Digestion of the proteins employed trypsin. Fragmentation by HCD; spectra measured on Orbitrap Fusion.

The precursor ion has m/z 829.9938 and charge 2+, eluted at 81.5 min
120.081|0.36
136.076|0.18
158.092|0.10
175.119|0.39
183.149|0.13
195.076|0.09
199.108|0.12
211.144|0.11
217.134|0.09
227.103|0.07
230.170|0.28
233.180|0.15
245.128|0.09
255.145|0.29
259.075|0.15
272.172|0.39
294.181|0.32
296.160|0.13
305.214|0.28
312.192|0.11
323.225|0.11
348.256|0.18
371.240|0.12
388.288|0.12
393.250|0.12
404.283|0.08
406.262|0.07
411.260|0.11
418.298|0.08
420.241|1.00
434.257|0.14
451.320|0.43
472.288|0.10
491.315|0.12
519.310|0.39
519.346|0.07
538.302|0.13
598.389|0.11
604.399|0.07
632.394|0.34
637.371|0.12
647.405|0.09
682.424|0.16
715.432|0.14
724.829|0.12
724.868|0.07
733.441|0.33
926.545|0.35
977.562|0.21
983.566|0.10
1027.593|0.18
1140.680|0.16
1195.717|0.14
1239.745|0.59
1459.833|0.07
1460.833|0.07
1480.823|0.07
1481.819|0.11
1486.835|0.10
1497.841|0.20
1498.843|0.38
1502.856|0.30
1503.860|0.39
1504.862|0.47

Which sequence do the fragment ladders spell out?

Neutral mass 1657.973 Da (precursor m/z 829.9938, 2+).

y ions: C-terminus first, starting mass water plus a proton (19.018):
y1 175.119: +156.101 = R
y2 272.172: +97.053 = P
y3 371.240: +99.068 = V
y4 472.288: +101.048 = T
y6 682.424: +210.136 = a gap that fits L/I + P (order open)
y8 926.545: +244.121 = a gap that fits F + P, or L/I + M (order open)
y9 1027.593: +101.048 = T
y10 1140.680: +113.087 = L/I
y11 1239.745: +99.065 = V
Between the last y ion and the whole peptide (MH+): 419.24 = D with the terminal +304.21

b series (read from the N-terminus; start 1.007, a proton):
b1 420.241: +419.234 = D with the terminal +304.21
b2 519.310: +99.069 = V
b3 632.394: +113.084 = L/I
b4 733.441: +101.047 = T
b6 977.562: +244.121 = a gap that fits F + P, or L/I + M (order open)

The steps fix (+304.21)-DVLT<gap 244.121><gap 210.136>TVPR, where a mass stands for residues that they leave open. I and L are not distinguished.

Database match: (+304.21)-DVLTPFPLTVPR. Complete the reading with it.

- PF: calculated 244.121, observed 244.121
- PL: calculated 210.137, observed 210.136
The whole peptide comes to 1657.973 Da, against 1657.973 measured.

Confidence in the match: confident
Annotation: 175.12 is y1+ +R | 272.17 is y2+ +P | 371.24 is y3+ +V | 472.29 is y4+ +T | 682.42 is y6+ +PL | 926.55 is y8+ +PF | 1027.59 is y9+ +T | 1140.68 is y10+ +L | 1239.75 is y11+ +V | 420.24 is b1+ +(+304.21)-D | 519.31 is b2+ +V | 632.39 is b3+ +L | 733.44 is b4+ +T | 977.56 is b6+ +PF | 158.09 is y1-NH3+ | 255.15 is y2-NH3+ | 715.43 is b4-H2O+ | 491.32 is a2+ | 604.40 is a3+ | 183.15 is int. PL-CO | 199.11 is int. TP | 211.14 is int. PL | 217.13 is int. PF-CO | 245.13 is int. PF | 294.18 is int. LTP-H2O | 312.19 is int. LTP | 411.26 is int. VLTP | 120.08 is Imm-F | 305.21 is cleaved tag